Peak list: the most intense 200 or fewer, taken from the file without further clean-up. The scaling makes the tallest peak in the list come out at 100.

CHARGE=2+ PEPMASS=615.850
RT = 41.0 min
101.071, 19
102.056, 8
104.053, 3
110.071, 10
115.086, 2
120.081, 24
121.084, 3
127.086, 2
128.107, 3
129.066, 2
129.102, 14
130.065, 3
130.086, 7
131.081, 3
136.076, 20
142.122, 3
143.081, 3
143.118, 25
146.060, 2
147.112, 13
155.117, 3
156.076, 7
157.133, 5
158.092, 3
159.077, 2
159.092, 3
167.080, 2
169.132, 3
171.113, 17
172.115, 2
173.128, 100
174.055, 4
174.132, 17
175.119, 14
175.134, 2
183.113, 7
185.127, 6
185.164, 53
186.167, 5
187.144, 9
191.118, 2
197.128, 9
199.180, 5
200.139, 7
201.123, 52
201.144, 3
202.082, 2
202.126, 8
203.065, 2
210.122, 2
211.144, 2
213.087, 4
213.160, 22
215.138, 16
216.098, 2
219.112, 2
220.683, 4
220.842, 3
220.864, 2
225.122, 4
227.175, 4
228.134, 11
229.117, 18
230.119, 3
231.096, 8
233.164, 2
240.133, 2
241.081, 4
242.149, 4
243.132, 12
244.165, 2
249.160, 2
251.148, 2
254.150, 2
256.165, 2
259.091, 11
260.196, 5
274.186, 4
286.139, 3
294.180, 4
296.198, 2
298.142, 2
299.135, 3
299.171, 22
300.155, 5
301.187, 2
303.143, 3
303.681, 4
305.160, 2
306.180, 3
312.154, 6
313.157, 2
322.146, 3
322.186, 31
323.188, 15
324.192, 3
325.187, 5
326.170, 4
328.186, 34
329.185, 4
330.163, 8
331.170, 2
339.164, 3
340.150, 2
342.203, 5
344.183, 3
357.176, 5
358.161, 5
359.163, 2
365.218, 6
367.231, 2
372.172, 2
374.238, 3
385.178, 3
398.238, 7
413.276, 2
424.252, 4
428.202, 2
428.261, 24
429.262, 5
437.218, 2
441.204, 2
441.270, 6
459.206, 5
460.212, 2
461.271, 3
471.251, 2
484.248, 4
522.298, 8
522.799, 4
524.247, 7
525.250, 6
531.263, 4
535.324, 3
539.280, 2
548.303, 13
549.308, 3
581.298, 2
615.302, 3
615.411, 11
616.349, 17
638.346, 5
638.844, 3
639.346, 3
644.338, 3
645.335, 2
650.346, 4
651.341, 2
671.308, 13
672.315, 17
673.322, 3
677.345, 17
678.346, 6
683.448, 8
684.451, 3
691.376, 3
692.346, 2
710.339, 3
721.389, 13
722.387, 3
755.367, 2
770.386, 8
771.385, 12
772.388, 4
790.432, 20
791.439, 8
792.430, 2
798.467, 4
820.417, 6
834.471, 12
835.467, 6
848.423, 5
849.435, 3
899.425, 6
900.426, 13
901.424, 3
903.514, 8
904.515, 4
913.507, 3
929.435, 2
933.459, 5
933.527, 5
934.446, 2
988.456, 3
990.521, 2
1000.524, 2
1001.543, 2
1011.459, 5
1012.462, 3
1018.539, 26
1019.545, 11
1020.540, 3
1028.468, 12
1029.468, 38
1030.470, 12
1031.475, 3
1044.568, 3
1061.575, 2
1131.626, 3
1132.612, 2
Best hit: VLDLLESSNLK - 99%
PTMs: none | Molecular formula: C54H95N13O19 | Intensity explained: 23% | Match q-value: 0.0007 | Termini: one end was not made by the enzyme
Labelled peaks:
185.164: a2
328.186: b3
1018.539: y9
213.160: b2
790.432: y7
677.345: y6
129.102: y1-18
548.303: y5
147.112: y1
1019.545: y9 13C
330.163: int LES
102.056: imm. E
903.514: y8
791.439: y7 13C
130.086: y1-17
441.270: b4
312.154: int LES-18
678.346: y6 13C
342.203: int LDL
260.196: y2
186.167: a2 13C
904.515: y8 13C
549.308: y5 13C
374.238: y3
1020.540: y9 13C2
461.271: y4
1131.626: y10
331.170: int LES 13C
313.157: int LES-18 13C
1000.524: y9-18
413.276: a4

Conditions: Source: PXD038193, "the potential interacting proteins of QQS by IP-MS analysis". The sample analysed here came from Arabidopsis thaliana. Sample conditions: material: anthers; time: flower stage 12-15; genotype: QQS overexpression (35S:QQS-Flag); extract: anti-FLAG immunoprecipitation. Enzymatic digestion was performed using trypsin. The mass spectrometer used was LTQ, with HCD as the fragmentation method.